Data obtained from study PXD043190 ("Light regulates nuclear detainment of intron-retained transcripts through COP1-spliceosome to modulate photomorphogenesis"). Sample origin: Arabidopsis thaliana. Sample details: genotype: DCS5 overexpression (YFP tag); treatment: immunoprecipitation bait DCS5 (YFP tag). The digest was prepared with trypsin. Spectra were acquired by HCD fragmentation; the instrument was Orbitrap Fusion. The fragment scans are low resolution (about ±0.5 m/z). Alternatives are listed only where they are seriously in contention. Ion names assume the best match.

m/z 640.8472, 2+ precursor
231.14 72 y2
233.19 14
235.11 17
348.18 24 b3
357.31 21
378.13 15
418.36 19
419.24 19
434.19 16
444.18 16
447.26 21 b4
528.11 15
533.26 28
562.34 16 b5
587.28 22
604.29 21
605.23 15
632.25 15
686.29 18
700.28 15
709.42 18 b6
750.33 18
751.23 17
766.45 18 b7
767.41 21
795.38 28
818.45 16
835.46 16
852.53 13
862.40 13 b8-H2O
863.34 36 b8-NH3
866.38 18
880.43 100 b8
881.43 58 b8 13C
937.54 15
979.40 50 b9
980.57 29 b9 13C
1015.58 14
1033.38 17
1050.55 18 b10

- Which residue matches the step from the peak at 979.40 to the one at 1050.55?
  Taking the difference yields 71.15, in agreement with alanine (A), residue mass 71.04.

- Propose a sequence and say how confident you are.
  {"IAYVDFGNVAVL": 0.99}

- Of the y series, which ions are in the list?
  y2.

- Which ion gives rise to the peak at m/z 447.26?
  It is b4 at m/z 447.26: the first 4 residues (IAYV), charge 1+.

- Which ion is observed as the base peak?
  m/z 880.43 is labelled b8, which refers to the first 8 residues (IAYVDFGN), charge 1+.